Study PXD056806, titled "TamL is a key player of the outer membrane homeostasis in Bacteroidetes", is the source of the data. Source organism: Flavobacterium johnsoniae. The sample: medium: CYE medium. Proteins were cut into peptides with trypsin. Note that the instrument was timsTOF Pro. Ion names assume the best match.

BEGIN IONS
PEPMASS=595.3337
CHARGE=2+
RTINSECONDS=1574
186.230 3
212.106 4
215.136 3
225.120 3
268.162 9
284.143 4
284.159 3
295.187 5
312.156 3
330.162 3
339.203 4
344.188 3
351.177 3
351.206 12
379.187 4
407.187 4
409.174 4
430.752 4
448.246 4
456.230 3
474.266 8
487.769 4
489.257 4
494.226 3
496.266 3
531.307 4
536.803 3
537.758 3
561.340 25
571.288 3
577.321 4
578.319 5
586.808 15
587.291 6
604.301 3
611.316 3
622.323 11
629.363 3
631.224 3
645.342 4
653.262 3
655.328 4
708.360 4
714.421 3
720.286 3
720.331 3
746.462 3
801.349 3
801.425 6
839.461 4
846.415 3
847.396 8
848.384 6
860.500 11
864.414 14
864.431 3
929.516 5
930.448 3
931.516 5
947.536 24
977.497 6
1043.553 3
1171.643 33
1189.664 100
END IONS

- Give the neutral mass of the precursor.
  1188.653 Da, found by subtracting 1.00728 from the m/z and multiplying the difference by 2.

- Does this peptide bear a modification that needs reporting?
  No, nothing to report.

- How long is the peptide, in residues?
  11 residues.

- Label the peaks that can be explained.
  a2 215.136, b2-H2O 225.120, b3-H2O 312.156, b3 330.162, y3 351.206, y8^2 430.752, y9^2 474.266, y5 561.340, precursor-NH3^2 586.808, b6-H2O 611.316, b7-H2O 708.360, y7 746.462, b8 839.461, y8 860.500, y9-H2O 929.516, y9 947.536, b10 1043.553, precursor 1189.664

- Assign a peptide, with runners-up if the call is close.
  ELSNGKPIGFK, 0.99

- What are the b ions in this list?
  b3, b8 and b10.

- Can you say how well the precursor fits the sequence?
  The mass error is +2.2 ppm, as the calculated m/z is 595.3324.